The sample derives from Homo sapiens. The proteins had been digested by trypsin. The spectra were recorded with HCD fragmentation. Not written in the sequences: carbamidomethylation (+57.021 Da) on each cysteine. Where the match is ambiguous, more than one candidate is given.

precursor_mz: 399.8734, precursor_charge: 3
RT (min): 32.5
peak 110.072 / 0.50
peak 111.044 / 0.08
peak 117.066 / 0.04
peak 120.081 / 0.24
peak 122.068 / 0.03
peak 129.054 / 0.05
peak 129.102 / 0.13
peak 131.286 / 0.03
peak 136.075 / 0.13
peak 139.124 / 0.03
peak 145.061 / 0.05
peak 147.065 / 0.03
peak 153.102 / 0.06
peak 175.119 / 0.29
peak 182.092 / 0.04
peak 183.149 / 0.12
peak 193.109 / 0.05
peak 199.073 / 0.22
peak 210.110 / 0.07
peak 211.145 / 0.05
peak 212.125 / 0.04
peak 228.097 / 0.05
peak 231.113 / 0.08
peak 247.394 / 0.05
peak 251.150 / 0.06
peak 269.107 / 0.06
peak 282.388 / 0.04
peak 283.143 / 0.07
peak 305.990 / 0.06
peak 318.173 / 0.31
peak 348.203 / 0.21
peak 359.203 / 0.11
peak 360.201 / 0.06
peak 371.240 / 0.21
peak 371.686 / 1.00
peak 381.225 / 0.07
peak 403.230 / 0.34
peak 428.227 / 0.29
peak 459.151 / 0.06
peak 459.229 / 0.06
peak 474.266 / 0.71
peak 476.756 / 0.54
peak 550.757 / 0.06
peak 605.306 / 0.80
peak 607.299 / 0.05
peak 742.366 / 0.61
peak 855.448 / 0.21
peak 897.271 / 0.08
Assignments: y1 (175.119); y3 (403.230); y4 (474.266); y5 (605.306); y6 (742.366); y6++ (371.686); y7 (855.448); y7++ (428.227); y8++ (476.756); y8+++ (318.173); b2 (145.061); b3-H2O (228.097); a2 (117.066); PL-CO internal (183.149); PL internal (211.145); LH internal (251.150); HM internal (269.107); PLH internal (348.203); imm H (110.072)
Match: GSTPLHMAVER
Estimated probability: 99%
Molecular formula: C50H84N16O16S | Calculated mass: 1196.5972 Da | Bonds covered: 8 of 10 | Protein match: Receptor-interacting serine/threonine-protein kinase 4 (RIPK4, P57078) | Position in protein: 519-529 | Taxon: Homo sapiens